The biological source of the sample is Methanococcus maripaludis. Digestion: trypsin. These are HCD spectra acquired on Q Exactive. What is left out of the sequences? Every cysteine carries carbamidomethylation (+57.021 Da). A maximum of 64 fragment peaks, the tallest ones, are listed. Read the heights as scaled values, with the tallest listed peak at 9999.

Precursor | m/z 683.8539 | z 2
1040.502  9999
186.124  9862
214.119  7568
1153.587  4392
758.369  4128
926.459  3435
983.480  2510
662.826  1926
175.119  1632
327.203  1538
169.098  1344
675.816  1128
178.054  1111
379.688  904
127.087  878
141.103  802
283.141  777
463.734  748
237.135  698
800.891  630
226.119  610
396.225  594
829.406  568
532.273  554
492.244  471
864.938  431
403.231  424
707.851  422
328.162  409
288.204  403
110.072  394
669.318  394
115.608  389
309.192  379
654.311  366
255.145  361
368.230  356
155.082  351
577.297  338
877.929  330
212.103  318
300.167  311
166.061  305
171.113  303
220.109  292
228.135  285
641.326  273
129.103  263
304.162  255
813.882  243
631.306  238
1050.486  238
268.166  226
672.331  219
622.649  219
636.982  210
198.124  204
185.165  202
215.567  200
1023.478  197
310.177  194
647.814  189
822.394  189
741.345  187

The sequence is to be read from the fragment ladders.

From precursor m/z 683.8539 and charge 2+, the neutral mass comes to 1365.693 Da.

Series: y; read from: C-terminus; start: water plus a proton (19.018):
y1 175.119: +156.101 = R
y2 304.162: +129.043 = E
y3 403.231: +99.069 = V
y4 532.273: +129.042 = E
y6 758.369: +226.096 = a mass that would fit E + P
y7 829.406: +71.037 = A
y8 926.459: +97.053 = P
y9 983.480: +57.021 = G
y10 1040.502: +57.022 = G
y11 1153.587: +113.085 = L/I
From the last y ion to the intact peptide (MH+): 213.11 = a mass that would fit G + R, or N + V

b series (read from the N-terminus; start 1.007, a proton):
b2 214.119: +213.112 = a mass that would fit G + R, or N + V
b3 327.203: +113.084 = L/I

Putting the steps together: (213.112 Da)LGGPA(226.096 Da)EVER. This is not a full sequence. I and L are not distinguished.

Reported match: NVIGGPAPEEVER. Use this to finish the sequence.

NV weighs 213.111, for the gap of 213.112.
PE weighs 226.095, for the gap of 226.096.
Peptide mass: 1365.689 Da (calculated).

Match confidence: near certain, 99%
Interpreted peaks: 127.087 = int(GP-CO), 141.103 = int(PA-CO), 155.082 = int(GP), 169.098 = int(PA), 171.113 = int(IG), 175.119 = y1, 186.124 = a2, 212.103 = int(GGP), 214.119 = b2, 226.119 = int(GPA), 228.135 = int(IGG), 283.141 = int(GGPA), 304.162 = y2, 309.192 = b3-H2O, 310.177 = b3-NH3, 327.203 = b3, 379.688 = y6++, 403.231 = y3, 463.734 = y8++, 492.244 = y9++, 532.273 = y4, 577.297 = y11++, 741.345 = y6-NH3, 758.369 = y6, 829.406 = y7, 926.459 = y8, 983.480 = y9, 1023.478 = y10-NH3, 1040.502 = y10, 1153.587 = y11